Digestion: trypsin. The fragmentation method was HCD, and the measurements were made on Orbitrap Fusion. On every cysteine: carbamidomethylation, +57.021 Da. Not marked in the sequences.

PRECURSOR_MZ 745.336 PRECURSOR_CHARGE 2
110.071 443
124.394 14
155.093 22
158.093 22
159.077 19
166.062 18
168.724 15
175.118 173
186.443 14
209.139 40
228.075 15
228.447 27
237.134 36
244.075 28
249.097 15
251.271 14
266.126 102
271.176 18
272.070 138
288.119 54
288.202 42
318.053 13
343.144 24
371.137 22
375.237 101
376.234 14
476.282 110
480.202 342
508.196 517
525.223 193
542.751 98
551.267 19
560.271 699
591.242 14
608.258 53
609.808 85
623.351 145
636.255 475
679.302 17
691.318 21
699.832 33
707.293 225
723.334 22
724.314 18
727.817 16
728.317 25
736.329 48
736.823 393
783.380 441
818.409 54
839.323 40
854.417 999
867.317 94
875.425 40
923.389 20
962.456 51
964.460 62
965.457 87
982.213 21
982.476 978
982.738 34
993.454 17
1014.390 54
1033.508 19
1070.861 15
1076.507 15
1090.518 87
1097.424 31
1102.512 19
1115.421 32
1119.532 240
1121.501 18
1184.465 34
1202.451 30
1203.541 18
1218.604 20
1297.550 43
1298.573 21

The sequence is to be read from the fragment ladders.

The neutral mass is 1488.657 Da for the 2+ precursor at m/z 745.336.

y series | from C-terminus | start H2O + H+ (19.018):
y1 175.118: +156.100 = R
y2 288.202: +113.084 = L/I
y3 375.237: +87.035 = S
y4 476.282: +101.045 = T
y5 623.351: +147.069 = F
y6 783.380: +160.029 = C(+57.02)
y7 854.417: +71.037 = A
y8 982.476: +128.059 = Q
y9 1119.532: +137.056 = H
y10 1218.604: +99.072 = V
Mass difference, last y ion to MH+: 271.06 = a gap, left open

b ladder, read from the N-terminal end, beginning with a proton (1.007):
b? 272.070: +271.063 = a gap, left open
b? 371.137: +99.067 = V
b? 508.196: +137.059 = H
b? 636.255: +128.059 = Q
b? 707.293: +71.038 = A
b? 867.317: +160.024 = C(+57.02)
b? 1014.390: +147.073 = F

Combined: (271.063 Da)VHQACFTSLR. These steps give only the mass of each gap. L stands for leucine or isoleucine, which have the same mass.

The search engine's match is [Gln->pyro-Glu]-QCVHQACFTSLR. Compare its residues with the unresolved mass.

271.063 Da is [Gln->pyro-Glu]-QC[Carbamidomethyl], whose residues add up to 271.063.
Its calculated mass is 1488.660 Da, and the precursor gives 1488.657.

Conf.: near certain, 99%
Matched peaks: imm H at 110.071, y1-NH3 at 158.093, y1 at 175.118, internal-VH-CO at 209.139, internal-VH at 237.134, a2 at 244.075, internal-HQ at 266.126, y2-NH3 at 271.176, b2 at 272.070, y2 at 288.202, a3 at 343.144, b3 at 371.137, y3 at 375.237, y4 at 476.282, a4 at 480.202, b4 at 508.196, internal-CVHQ at 525.223, y9-H2O++ at 551.267, y9++ at 560.271, a5 at 608.258, y10++ at 609.808, y5 at 623.351, b5 at 636.255, b6 at 707.293, precursor-H2O++ at 736.329, precursor-NH3++ at 736.823, y6 at 783.380, a7 at 839.323, y7 at 854.417, b7 at 867.317, y8-H2O at 964.460, y8-NH3 at 965.457, y8 at 982.476, b8 at 1014.390, b9-H2O at 1097.424, y9-NH3 at 1102.512, y9 at 1119.532, b10-H2O at 1184.465, y10 at 1218.604, b11-H2O at 1297.550